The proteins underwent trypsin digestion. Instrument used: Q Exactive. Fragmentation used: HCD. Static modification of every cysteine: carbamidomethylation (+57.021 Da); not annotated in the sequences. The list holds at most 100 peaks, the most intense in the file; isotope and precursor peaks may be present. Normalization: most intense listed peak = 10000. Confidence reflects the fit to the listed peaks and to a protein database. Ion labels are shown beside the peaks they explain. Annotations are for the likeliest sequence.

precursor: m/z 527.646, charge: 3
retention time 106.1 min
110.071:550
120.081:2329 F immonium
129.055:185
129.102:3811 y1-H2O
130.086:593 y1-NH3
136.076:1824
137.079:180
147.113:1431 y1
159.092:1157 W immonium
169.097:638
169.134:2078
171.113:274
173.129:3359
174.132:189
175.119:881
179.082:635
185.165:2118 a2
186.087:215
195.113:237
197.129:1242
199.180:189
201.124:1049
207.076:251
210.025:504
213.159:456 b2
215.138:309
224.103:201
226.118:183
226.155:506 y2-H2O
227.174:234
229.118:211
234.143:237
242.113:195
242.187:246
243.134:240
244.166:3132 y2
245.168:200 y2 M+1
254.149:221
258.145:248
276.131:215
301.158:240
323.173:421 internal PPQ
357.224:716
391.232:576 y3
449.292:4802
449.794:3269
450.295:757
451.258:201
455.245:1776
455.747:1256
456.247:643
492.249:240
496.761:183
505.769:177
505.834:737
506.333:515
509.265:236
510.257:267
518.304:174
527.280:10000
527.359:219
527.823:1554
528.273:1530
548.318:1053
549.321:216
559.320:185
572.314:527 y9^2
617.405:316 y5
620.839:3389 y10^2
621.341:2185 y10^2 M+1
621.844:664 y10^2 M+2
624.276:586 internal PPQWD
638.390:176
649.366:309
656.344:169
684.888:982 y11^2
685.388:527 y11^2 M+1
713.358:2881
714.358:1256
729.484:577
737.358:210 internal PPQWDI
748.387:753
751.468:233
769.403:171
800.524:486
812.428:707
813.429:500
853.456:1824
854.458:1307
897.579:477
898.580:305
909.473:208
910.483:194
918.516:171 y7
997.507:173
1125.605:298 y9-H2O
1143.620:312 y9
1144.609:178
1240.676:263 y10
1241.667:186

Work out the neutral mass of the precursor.
(m/z − 1.00728) × 3 = 1579.916 Da.

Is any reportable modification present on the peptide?
No modification to report.

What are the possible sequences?
1) VLKPPQWDILFPK - 0.99

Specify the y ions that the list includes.
y1, y2, y3, y5, y7, y9, y10 and y11.